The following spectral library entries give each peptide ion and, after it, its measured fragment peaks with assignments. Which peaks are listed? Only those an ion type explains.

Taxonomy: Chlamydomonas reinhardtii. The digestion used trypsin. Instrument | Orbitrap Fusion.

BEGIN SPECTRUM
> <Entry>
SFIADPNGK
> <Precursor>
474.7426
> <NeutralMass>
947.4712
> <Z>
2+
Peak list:
120.081;11 "imm. F",204.134;8 "y2",207.113;100 "a2",212.103;5 "int. PN",235.107;24 "b2",
397.218;7 "y4-H2O",398.202;6 "y4-NH3",415.230;64 "y4",530.256;15 "y5",601.293;39 "y6",
714.378;45 "y7",727.344;13 "b7-H2O"
END SPECTRUM
Match confidence: almost certain, 99%

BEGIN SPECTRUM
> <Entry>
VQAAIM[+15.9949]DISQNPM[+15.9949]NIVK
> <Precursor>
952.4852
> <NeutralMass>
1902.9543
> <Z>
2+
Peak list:
147.112;8 "y1",211.108;10 "b2-NH3",228.134;91 "b2",246.181;13 "y2",256.165;29 "int. AAI",
263.069;13 "int. M[+15.9949]D",271.139;25 "int. QAA",299.171;100 "b3",353.180;13 "b4-NH3",359.138;11 "int. NPM[+15.9949]",
370.207;68 "b4",376.154;26 "int. IM[+15.9949]D",384.221;10 "int. QAAI",472.219;10 "int. PM[+15.9949]NI",473.308;23 "y4",
571.286;9 "int. PM[+15.9949]NIV",653.398;34 "y6-CH4SO",717.395;84 "y6",767.436;25 "y7-CH4SO",831.441;51 "y7",
858.442;8 "b8",959.491;13 "y8",1029.513;8 "y9-NH3",1046.532;77 "y9",1159.609;26 "y10",
1210.639;26 "y11-CH4SO",1274.637;32 "y11",1357.676;48 "y12-CH4SO",1421.678;29 "y12",1534.769;12 "y13"
END SPECTRUM
Match confidence: almost certain, 99%

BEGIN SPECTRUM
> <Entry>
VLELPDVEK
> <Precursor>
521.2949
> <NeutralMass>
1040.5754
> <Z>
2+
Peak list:
84.081;6 "imm. K-NH3",86.097;100 "imm. L/I",129.102;12 "y1-H2O",130.086;6 "y1-NH3",147.112;11 "y1",
185.164;93 "a2",213.087;13 "int. PD",213.159;36 "b2",215.139;10 "int. LE-CO",243.134;14 "int. LE",
258.145;6 "y2-H2O",276.153;8 "y2",312.154;16 "int. PDV",342.201;12 "b3",375.224;13 "y3",
441.198;17 "int. PDVE",490.250;9 "y4",587.302;74 "y5",700.386;25 "y6",811.411;12 "y7-H2O",
829.427;37 "y7"
END SPECTRUM
Match confidence: almost certain, 99%

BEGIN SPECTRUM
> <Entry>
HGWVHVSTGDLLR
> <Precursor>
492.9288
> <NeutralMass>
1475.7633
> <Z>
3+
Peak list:
110.071;100 "imm. H",175.119;34 "y1",309.150;73 "b5 2+",381.166;28 "b3",401.287;37 "y3",
452.241;18 "a4",480.234;85 "b4",573.335;21 "y5",589.301;27 "a5",617.293;17 "b5",
670.358;22 "y12 2+",674.383;32 "y6",761.415;99 "y7",860.485;43 "y8"
END SPECTRUM
Match confidence: almost certain, 99%

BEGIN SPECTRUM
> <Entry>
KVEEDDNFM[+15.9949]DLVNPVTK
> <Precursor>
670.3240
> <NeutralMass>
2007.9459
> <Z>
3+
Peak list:
120.081;100 "imm. F",248.160;39 "y2",444.282;66 "y4",558.323;75 "y5",620.242;29 "b10 2+",
657.392;62 "y6",770.477;38 "y7",830.352;48 "b7",885.504;63 "y8",977.417;67 "b8"
END SPECTRUM
Match confidence: almost certain, 99%